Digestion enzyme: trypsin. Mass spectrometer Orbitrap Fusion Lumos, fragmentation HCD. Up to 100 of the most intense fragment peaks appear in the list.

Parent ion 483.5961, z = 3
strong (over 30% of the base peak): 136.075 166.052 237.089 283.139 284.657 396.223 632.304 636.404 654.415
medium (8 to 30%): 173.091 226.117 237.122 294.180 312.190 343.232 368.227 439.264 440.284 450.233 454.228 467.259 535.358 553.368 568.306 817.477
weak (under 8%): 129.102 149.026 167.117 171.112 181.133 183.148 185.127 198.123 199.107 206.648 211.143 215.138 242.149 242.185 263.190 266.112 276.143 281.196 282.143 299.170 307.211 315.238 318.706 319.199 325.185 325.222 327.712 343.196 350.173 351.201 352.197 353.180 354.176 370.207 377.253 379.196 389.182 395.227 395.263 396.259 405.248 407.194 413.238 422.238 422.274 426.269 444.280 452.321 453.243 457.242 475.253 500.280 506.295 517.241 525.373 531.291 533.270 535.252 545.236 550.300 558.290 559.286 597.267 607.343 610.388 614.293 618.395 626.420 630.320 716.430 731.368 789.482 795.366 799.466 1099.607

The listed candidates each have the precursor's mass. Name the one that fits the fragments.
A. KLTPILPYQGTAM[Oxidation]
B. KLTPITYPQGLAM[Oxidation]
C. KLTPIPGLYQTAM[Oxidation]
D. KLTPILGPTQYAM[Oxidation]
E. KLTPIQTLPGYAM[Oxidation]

Select B (KLTPITYPQGLAM[Oxidation]).

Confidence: 99%
Matched peaks:
imm(Y) 136.075
b6-H2O 636.404
y6 632.304
y1 166.052
b6 654.415
int(PQG) 283.139
y2 237.089
int(PQGL) 396.223
int(PQ) 226.117
b3 343.232
b5 553.368
y6-CH4SO 568.306
int(PQGLA) 467.259
int(LTP) 312.190
b7 817.477
int(LTP-H2O) 294.180
b4 440.284
y2-CH4SO 173.091
b5-H2O 535.358
y4 407.194
b7-H2O 799.466
int(PI-CO) 183.148
b10 1099.607
b2 242.185
int(LA) 185.127
int(TPIT) 413.238
b3-H2O 325.222
int(PITY) 475.253
int(QGL) 299.170
a6 626.420
a5 525.373
int(PQ-CO) 198.123
y4-CH4SO 343.196
int(PI) 211.143
b6-H2O++ 318.706
b4-H2O 422.274
y7 795.366
int(LT) 215.138
b6++ 327.712
int(QGLA) 370.207
int(GLA) 242.149
y5 535.252
int(GL) 171.112
b6-NH3++ 319.199
a7 789.482
int(TP) 199.107
y3 350.173
y7-CH4SO 731.368
y4-H2O 389.182
a3 315.238